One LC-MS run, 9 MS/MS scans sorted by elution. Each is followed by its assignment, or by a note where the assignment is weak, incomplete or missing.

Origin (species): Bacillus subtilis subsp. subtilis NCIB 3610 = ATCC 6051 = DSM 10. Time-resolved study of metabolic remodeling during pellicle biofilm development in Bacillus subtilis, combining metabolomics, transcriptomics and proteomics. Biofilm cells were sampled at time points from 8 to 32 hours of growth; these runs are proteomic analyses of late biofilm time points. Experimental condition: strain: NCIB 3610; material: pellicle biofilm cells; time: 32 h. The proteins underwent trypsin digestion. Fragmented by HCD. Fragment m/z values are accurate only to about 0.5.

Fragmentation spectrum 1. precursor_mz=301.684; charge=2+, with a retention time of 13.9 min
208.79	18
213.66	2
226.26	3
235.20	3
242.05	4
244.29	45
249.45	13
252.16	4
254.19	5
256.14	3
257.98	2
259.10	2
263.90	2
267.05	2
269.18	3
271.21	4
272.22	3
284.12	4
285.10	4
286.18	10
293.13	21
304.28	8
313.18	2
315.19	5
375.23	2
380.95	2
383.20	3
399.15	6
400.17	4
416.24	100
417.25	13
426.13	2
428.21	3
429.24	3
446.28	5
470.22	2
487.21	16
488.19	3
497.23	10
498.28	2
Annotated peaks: no assignments
Peptide: no confident match

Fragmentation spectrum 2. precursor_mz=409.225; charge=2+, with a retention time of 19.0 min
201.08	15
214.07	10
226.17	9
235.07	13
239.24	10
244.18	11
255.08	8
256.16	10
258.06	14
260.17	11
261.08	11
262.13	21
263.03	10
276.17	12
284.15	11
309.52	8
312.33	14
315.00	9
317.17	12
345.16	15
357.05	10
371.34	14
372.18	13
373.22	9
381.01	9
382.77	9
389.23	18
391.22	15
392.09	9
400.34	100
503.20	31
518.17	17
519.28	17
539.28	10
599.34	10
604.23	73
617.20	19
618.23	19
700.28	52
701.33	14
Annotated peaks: y2 +IK at 260.17, y3 +G at 317.17, y5 +GE at 503.20, y6 +T at 604.23, b3 +GGV at 214.07, parent-H2O++ at 400.34
Peptide: GGVTGEGIK
Match probability: 0.85
PTMs: none | Calculated monoisotopic mass: 816.4341 Da | Source protein: ComE operon protein 4 (comER, P39696) | Stretches of unproven order: G1-V3, G5-E6, I8-K9

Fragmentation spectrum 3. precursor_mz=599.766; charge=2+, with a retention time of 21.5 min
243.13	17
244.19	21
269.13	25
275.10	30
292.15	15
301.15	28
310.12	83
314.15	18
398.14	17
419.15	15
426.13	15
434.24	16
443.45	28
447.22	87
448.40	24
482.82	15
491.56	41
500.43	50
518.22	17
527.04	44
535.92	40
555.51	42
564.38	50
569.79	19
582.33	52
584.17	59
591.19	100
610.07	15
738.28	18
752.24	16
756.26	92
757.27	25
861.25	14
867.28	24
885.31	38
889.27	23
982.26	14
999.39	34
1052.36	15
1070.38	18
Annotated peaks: no assignments
Peptide: unidentified

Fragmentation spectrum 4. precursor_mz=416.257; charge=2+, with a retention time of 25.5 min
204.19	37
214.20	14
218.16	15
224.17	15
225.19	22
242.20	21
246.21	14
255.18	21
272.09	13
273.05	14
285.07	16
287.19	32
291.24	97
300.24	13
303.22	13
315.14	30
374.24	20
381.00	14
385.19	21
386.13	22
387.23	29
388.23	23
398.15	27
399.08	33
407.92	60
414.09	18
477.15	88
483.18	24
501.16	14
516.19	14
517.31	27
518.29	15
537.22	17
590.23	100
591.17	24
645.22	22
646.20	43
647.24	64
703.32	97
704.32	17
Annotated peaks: y2 +GK at 204.19, y3 +S at 291.24, y4 +W at 477.15, y5 +I at 590.23, y6 +L at 703.32, b2 +KL at 242.20, y3-H2O at 273.05, b2-H2O at 224.17, b2-NH3 at 225.19, a2 at 214.20, y5 13C at 591.17, y6 13C at 704.32
Peptide: KLIWSGK
Match probability: 0.80

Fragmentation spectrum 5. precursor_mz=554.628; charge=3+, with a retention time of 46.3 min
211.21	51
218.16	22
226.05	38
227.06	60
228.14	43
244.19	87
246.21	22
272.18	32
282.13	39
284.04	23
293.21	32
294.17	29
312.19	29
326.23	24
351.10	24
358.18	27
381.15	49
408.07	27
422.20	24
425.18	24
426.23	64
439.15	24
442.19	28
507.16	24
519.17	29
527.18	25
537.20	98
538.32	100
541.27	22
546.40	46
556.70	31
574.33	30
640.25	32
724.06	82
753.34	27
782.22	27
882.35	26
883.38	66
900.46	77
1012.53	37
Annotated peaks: no assignments
Peptide: no peptide assigned

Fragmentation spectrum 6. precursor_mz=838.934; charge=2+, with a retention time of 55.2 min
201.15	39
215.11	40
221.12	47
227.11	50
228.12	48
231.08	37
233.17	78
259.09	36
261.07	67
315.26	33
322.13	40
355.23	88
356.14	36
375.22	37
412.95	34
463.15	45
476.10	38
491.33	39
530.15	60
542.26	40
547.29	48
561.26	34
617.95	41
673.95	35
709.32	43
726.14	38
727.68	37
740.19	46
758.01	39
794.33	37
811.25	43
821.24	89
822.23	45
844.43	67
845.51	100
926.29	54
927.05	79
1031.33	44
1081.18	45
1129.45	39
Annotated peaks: no assignments
Peptide: none found

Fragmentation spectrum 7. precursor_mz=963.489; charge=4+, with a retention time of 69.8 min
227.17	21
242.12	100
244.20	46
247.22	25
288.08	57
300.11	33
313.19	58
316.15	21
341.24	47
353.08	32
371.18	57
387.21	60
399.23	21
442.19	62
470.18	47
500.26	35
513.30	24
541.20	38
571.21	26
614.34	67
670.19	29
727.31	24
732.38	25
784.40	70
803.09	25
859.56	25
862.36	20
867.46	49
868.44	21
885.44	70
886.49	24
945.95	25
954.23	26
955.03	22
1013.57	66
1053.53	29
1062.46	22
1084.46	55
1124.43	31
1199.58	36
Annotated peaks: no assignments
Peptide: unassigned

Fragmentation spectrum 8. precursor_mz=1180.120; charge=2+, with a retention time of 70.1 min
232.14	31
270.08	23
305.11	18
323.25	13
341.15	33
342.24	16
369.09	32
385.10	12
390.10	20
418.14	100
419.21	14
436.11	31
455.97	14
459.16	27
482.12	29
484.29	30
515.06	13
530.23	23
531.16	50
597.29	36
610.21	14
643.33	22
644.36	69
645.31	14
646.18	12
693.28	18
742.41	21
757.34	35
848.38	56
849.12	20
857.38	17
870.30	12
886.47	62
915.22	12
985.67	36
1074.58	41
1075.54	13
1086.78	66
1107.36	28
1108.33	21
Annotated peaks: no assignments
Peptide: no peptide assigned

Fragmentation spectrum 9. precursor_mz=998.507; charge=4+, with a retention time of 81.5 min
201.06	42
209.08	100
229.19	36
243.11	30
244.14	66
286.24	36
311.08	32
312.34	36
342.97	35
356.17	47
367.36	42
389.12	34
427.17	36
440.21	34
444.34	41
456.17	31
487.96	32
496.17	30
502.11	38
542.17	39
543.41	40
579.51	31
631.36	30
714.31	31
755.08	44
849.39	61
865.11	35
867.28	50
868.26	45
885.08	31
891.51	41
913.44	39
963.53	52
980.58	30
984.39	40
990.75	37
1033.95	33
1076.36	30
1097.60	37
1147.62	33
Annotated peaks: no assignments
Peptide: unknown